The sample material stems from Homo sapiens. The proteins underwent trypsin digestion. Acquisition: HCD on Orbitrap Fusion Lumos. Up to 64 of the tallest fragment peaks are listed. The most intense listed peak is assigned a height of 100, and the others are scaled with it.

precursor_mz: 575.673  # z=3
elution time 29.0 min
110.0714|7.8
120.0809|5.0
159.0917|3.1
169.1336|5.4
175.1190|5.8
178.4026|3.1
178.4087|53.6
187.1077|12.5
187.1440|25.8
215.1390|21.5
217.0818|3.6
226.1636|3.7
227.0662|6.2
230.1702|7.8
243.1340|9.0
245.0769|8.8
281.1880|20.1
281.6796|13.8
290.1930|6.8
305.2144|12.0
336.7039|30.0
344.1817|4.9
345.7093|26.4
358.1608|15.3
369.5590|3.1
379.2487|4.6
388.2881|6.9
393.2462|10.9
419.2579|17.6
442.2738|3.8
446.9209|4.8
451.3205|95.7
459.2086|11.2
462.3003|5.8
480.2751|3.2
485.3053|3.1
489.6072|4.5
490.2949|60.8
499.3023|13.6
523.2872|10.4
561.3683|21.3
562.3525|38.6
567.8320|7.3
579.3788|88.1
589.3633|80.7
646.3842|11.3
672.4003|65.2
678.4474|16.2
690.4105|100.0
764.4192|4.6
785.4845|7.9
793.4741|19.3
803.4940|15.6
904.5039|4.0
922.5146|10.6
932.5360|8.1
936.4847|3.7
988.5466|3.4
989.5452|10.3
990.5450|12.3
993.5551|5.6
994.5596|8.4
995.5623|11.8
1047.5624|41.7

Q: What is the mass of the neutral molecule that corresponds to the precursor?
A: Result 1723.997 Da; calc: (m/z − 1.00728) × 3.

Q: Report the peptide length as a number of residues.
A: Length: 10 residues.

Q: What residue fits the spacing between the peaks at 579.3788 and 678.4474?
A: Observed 99.0686, residue mass 99.0684, matched to valine (V).

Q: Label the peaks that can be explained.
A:
- y1, 451.3205
- y1^2, 226.1636
- y2, 579.3788
- y2^2, 290.1930
- y3, 678.4474
- y4, 793.4741
- y5, 922.5146
- b1, 419.2579
- b2, 490.2949
- b3, 589.3633
- b4, 690.4105
- b5, 803.4940
- b6, 932.5360
- b7, 1047.5624
- y2-NH3, 562.3525
- y2-NH3^2, 281.6796
- y5-H2O, 904.5039
- b4-H2O, 672.4003
- b5-H2O, 785.4845
- a2, 462.3003
- a3, 561.3683
- int TI-CO, 187.1440
- int TI, 215.1390
- int ED-CO, 217.0818
- int ED-H2O, 227.0662
- int IE, 243.1340
- int ED, 245.0769
- int TIE, 344.1817
- int IED, 358.1608
- int TIED, 459.2086
- tag ion, 305.2144

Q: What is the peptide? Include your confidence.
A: [TMTpro]-NAVTIEDVQK[TMTpro] [99%]

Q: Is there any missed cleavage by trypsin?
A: There are none.